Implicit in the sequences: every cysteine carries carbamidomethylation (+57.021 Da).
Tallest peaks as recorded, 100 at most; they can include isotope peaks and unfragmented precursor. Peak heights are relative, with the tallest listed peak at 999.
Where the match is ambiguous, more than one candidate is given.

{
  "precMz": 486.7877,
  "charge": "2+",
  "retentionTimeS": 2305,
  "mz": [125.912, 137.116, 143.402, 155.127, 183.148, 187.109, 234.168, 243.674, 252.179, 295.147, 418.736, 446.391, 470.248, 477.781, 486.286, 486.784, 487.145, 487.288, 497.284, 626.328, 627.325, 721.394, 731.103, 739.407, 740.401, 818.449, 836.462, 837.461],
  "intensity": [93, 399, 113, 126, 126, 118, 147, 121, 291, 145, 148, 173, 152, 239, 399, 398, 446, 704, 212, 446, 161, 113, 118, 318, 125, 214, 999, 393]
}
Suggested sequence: K(+8.01)PIETGSPK(+8.01) [near certain, 99%]
Formula: C30[13C]12H73N7[15N]4O14
Calculated monoisotopic mass: 971.5622 Da
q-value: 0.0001
Protein match: Serine/arginine-rich splicing factor 11 (SRSF11, Q05519)
Protein positions: 443-451
Protein's organism: Homo sapiens
Order not fixed by the main ion series: T5-S7
Fragment matches: 137.116: y1-H2O+ | 155.127: y1+ | 234.168: b2+ | 252.179: y2+ | 418.736: y8++ | 477.781: precursor-H2O++ | 497.284: y5+ | 626.328: y6+ | 627.325: y6+ 13C | 721.394: b7+ | 739.407: y7+ | 818.449: b8+ | 836.462: y8+ | 837.461: y8+ 13C

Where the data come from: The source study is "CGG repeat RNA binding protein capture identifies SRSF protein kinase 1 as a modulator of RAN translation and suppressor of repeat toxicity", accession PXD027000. Derived from Homo sapiens. The sample: strain: HEK293T; material: cells; extract: FLAG pull-down of PP7-tagged RNA. Proteins were digested with trypsin. Fragment spectra were generated by HCD and measured on Orbitrap Fusion.